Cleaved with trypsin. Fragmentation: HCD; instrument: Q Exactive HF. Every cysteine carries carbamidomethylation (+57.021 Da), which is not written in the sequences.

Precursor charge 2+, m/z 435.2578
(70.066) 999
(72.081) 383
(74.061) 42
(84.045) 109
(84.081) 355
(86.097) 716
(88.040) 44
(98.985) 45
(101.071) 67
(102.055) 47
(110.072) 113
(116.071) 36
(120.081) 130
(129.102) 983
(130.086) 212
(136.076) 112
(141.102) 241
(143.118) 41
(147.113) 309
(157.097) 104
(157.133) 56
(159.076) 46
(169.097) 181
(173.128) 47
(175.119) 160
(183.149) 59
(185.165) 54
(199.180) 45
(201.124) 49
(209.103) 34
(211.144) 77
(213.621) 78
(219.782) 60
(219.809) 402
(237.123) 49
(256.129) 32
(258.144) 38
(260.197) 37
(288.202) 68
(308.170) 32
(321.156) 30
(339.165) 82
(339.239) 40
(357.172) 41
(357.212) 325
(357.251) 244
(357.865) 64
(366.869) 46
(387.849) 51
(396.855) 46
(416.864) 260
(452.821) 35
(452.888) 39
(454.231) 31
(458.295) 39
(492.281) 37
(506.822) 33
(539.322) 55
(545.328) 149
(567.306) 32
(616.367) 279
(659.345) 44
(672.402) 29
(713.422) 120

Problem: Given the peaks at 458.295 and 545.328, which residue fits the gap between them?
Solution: The interval measures 87.033 and matches serine (S), residue mass 87.032.

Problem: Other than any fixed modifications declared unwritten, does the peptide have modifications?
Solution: Modifications to report: none.

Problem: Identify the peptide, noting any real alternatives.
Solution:
#1 GVPASTPLK (99%)

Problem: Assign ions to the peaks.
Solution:
imm P	70.066
imm V	72.081
imm T	74.061
imm K-NH3	84.081
imm L/I	86.097
a2	129.102
y1-NH3	130.086
internal PA-CO	141.102
y1	147.113
b2	157.097
internal AS	159.076
internal PA	169.097
internal PL-CO	183.149
internal PL	211.144
internal PAS	256.129
y2	260.197
y3-H2O	339.239
y7++	357.212
y3	357.251
internal PASTP	454.231
y4	458.295
y5	545.328
y6	616.367
y7	713.422